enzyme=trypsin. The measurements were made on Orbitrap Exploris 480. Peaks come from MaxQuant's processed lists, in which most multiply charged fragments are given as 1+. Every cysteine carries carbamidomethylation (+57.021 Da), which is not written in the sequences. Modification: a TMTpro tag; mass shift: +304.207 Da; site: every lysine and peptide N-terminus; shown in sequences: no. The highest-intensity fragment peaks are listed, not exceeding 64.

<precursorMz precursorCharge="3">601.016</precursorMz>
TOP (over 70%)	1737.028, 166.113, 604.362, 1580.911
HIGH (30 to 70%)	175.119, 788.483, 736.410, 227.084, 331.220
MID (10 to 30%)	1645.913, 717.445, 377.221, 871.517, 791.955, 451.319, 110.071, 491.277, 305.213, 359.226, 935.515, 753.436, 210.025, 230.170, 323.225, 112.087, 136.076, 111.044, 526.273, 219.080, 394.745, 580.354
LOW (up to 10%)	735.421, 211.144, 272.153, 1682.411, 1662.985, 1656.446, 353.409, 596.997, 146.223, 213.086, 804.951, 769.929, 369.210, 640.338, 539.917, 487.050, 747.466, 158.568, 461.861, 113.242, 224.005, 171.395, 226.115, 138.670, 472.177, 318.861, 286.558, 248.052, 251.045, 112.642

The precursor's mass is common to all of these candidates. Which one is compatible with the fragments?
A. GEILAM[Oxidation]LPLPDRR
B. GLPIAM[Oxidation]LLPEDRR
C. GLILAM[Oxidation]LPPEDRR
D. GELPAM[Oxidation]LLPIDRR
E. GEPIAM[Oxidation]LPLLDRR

Answer: A
In terms of matched b and y ions, the counts are 11 for A, 3 for B, 3 for C, 5 for D and 4 for E.

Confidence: near certain, 99%
Fragment ions: 166.113 [y(2) 2+], 604.362 [b(3)], 175.119 [y(1)], 788.483 [b(5)], 736.410 [y(6)-NH3], 331.220 [y(2)], 717.445 [b(4)], 377.221 [y(6) 2+], 871.517 [b(6)-CH4SO], 491.277 [b(2)], 305.213 [whole tag], 935.515 [b(6)], 753.436 [y(6)], 112.087 [immonium R-NH3], 526.273 [y(4)-NH3], 219.080 [internal AM[Oxidation]], 735.421 [y(6)-H2O], 211.144 [internal LP], 272.153 [y(4) 2+], 213.086 [internal PD], 804.951 [b(12)-H2O 2+]